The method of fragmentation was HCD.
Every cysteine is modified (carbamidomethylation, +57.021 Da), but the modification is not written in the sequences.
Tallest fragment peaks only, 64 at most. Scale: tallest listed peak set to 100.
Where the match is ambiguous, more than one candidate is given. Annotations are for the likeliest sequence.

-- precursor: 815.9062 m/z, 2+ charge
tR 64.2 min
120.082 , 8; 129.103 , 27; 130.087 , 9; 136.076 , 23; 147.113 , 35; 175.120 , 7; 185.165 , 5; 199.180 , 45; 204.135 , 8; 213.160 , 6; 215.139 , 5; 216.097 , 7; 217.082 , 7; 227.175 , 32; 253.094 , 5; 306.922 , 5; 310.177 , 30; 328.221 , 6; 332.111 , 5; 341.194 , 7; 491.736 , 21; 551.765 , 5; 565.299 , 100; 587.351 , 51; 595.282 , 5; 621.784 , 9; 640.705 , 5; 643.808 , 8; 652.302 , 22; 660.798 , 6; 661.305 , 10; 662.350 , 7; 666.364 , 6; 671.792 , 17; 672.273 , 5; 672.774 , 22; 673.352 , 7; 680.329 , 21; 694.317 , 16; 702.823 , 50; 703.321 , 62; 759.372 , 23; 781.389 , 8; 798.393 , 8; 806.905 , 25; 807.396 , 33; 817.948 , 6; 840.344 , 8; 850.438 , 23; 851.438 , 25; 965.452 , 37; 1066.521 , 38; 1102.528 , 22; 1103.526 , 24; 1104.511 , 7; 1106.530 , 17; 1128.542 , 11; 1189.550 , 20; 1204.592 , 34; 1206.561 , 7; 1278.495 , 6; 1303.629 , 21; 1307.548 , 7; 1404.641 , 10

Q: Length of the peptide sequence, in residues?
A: 15 residues.

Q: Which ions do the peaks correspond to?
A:
m/z 129.103: y1-H2O
m/z 130.087: y1-NH3
m/z 136.076: Y immonium
m/z 147.113: y1
m/z 199.180: a2
m/z 215.139: int(LT)
m/z 216.097: int(TN)
m/z 227.175: b2
m/z 253.094: int(HD)
m/z 310.177: y2
m/z 328.221: b3
m/z 551.765: y10++
m/z 565.299: y5
m/z 595.282: y11++
m/z 652.302: y12++
m/z 666.364: b6
m/z 680.329: y6
m/z 694.317: y13-NH3++
m/z 702.823: y13++
m/z 703.321: y13++ M+1
m/z 759.372: y14++
m/z 781.389: b7
m/z 806.905: precursor-H2O++
m/z 807.396: precursor-NH3++
m/z 850.438: y8
m/z 851.438: y8 M+1
m/z 965.452: y9
m/z 1066.521: b10
m/z 1102.528: y10
m/z 1103.526: y10 M+1
m/z 1106.530: b11-NH3
m/z 1189.550: y11
m/z 1303.629: b13-H2O
m/z 1404.641: y13

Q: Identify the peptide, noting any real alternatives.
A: LLTNSHDGLDGPTYK (99%)

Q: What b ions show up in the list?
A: b2, b3, b6, b7 and b10.

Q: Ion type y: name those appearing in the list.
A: y1, y2, y5, y6, y8, y9, y10, y11, y12, y13 and y14.